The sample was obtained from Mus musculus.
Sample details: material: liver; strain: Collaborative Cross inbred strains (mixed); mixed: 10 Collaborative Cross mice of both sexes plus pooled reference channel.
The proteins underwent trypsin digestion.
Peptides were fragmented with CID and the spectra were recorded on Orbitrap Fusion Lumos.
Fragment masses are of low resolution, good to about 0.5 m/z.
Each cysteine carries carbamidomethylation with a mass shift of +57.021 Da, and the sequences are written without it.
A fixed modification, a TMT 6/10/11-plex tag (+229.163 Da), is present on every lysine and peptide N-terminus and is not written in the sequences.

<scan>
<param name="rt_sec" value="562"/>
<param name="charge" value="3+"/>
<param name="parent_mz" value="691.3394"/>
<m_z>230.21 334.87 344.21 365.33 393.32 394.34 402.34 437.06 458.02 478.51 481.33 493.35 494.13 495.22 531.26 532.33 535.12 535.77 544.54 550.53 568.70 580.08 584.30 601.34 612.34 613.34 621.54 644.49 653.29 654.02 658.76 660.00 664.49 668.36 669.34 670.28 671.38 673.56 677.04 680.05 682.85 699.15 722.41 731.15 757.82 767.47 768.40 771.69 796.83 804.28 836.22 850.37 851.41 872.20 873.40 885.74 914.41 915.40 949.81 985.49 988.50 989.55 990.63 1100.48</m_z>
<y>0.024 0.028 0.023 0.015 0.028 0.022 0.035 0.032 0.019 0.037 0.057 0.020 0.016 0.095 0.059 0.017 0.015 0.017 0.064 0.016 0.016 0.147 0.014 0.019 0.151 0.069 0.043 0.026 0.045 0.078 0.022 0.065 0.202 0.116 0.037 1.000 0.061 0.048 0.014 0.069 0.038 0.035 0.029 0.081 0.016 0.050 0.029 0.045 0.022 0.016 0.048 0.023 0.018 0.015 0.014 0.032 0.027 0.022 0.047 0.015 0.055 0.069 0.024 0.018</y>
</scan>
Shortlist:
1. NHMPYTNAM[Oxidation]VHEVQR [0.99]
Mods: oxidation on M9
Molecular formula: C85[13C]4H139N26[15N]O26S2
Monoisotopic mass: 2070.9931 Da
Mass error: +1.6 ppm
Explained intensity: 26%
Backbone bonds with an ion: 8 of 14
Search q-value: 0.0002
Order not shown by the fragments: P4-N7, H11-E12, V13-R15
Fragment matches: b1+ at 344.21, y3+ at 402.34, b2+ at 481.33, y8++ at 493.35, b7++ at 544.54, b8++ at 580.08, b3+ at 612.34, b3+ M+1 at 613.34, b9++ at 653.29, y5+ at 668.36, y5+ M+1 at 669.34, y12++ at 731.15, y6+ at 767.47, y6+ M+1 at 768.40, y7+ at 914.41, y8+ at 985.49